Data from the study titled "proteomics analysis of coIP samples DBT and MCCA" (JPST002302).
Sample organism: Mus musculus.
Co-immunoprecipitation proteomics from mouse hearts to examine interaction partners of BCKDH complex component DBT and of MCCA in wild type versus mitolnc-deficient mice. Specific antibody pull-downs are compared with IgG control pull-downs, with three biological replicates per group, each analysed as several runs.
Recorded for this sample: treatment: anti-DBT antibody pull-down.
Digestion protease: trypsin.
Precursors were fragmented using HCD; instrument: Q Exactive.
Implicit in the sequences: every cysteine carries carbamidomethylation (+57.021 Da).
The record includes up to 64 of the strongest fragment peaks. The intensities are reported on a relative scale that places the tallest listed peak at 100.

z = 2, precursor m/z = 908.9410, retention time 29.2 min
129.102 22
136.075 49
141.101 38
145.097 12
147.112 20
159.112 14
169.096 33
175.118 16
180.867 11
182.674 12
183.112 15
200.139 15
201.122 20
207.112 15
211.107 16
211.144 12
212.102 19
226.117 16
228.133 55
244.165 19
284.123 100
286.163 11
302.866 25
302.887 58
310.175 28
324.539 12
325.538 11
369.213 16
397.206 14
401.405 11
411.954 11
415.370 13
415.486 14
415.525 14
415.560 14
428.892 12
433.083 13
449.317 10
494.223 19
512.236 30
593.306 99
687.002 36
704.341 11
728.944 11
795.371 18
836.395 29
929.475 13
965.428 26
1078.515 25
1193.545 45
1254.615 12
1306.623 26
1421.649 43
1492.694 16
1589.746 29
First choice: INPADIDLENEPWYK 0.99
Mods: none; Precursor mass error: -0.3 ppm; Precursor neutral mass: 1815.867 Da; Order not shown by the fragments: I1-N2, N10-E11, P12-W13
Assigned peaks: y(1)-H2O 129.102; immonium Y 136.075; internal-PA-CO 141.101; y(1) 147.112; internal-PA 169.096; a(2) 200.139; b(2)-NH3 211.107; internal-NP 212.102; b(2) 228.133; internal-PAD 284.123; y(2) 310.175; internal-PADI 397.206; b(5)-NH3 494.223; internal-PADID 512.236; y(4) 593.306; y(5)-H2O 704.341; y(13)(2+) 795.371; y(6) 836.395; y(7) 965.428; y(8) 1078.515; y(9) 1193.545; y(10) 1306.623; y(11) 1421.649; y(12) 1492.694; y(13) 1589.746